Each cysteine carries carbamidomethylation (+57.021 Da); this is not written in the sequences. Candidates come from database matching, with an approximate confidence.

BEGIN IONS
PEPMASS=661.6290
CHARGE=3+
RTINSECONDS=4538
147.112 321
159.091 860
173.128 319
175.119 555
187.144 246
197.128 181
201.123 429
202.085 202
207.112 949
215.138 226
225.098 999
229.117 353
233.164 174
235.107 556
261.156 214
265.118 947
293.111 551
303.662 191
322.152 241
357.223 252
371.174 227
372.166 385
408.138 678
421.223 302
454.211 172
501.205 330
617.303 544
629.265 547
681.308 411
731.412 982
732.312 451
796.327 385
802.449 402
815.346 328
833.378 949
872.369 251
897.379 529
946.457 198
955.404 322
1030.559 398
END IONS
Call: unidentified

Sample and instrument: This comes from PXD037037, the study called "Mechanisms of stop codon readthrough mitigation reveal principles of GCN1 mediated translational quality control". Species listed for the study: Caenorhabditis elegans and Homo sapiens. For digestion, trypsin was used. The fragmentation method was HCD, and the measurements were made on Q Exactive HF.